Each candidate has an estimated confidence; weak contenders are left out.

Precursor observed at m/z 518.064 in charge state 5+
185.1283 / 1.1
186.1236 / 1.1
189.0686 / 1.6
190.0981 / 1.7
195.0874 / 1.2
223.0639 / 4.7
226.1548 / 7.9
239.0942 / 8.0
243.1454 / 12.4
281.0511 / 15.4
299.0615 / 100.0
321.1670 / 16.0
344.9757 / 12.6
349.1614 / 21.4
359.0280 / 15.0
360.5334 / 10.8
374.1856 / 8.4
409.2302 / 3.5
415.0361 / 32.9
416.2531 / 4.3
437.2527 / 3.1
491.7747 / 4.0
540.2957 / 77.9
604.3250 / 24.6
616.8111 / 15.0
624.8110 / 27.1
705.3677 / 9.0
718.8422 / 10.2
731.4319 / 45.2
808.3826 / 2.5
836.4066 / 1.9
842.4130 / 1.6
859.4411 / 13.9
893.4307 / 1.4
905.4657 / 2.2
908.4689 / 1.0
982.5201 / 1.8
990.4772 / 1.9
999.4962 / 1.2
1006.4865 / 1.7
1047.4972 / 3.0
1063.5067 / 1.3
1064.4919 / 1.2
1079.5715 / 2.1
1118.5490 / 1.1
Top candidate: GGKMPGGPKPGGGPGM(ox)GAPGGHPKPPHR - moderate; alternatively GGKM(ox)PGGPKPGGGPGMGAPGGHPKPPHR - very weak
Precursor neutral mass: 2585.284 Da
Fragment assignments, assuming the first: 186.1236 GK internal, 195.0874 GH internal, 226.1548 PK internal, 243.1454 b3, 349.1614 PGGH internal, 360.5334 y10^3, 374.1856 b4, 409.2302 y3, 437.2527 PGGPK internal, 491.7747 y9^2, 540.2957 y10^2, 604.3250 y12^2, 616.8111 b15^2, 718.8422 b17^2, 731.4319 y6

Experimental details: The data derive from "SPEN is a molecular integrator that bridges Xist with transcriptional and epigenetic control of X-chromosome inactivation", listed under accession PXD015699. The sample was prepared from Mus musculus. Recorded for this sample: material: nuclear extract; extract: GFP-trap immunoprecipitate. Proteins were cut into peptides with trypsin. Instrument used: Q Exactive HF-X. Fragmentation used: HCD.